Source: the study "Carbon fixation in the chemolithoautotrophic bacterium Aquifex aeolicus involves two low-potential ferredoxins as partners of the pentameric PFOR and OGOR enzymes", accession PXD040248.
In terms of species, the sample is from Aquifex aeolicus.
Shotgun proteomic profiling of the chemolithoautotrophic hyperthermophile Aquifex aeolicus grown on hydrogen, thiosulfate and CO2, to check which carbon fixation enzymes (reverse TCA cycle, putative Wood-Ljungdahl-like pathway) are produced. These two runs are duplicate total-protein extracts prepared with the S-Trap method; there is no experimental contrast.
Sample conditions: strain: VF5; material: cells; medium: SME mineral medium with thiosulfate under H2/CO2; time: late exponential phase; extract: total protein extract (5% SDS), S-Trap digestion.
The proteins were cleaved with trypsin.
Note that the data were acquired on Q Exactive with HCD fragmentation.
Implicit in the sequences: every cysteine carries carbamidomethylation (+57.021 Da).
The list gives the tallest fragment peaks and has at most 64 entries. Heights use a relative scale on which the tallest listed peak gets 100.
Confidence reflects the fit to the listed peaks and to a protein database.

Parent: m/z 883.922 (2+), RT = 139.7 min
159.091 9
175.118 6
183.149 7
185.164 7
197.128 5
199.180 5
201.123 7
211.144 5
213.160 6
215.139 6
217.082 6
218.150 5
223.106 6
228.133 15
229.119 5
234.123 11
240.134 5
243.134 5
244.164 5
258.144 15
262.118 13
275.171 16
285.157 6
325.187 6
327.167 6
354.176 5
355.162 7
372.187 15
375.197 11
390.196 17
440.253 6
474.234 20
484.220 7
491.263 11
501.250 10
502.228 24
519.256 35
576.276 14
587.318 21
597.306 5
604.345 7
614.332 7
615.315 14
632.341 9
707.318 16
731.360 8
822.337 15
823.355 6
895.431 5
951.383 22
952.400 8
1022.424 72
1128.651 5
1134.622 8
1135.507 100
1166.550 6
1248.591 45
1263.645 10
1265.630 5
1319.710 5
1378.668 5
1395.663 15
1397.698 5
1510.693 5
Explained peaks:
1135.507,y10+
1022.424,y9+
1248.591,y11+
519.256,b5+
502.228,b5-NH3+
951.383,y8+
390.196,y4+
707.318,y6+
275.171,y3+
372.187,b4+
1395.663,y12+
822.337,y7+
258.144,b3+
228.133,int. LN
576.276,y5+
615.315,b6-NH3+
262.118,int. NF
234.123,int. NF-CO
491.263,a5+
501.250,b5-H2O+
632.341,b6+
159.091,W immonium
201.123,y2-NH3+
355.162,b4-NH3+
614.332,b6-H2O+
604.345,a6+
285.157,int. GLN
354.176,b4-H2O+
240.134,b3-H2O+
218.150,y2+
Ranked matches:
1. SGLNFIIAEDMWDGAK, probability 99%
Theoretical neutral mass: 1765.8345 Da
Matched intensity: 70%
Backbone bonds with an ion: 12 of 15
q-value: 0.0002
Protein match: Succinate--CoA ligase [ADP-forming] subunit beta (sucC, O67546)
Location: 360-375
Taxon: Aquifex aeolicus
Specificity: one end was not made by the enzyme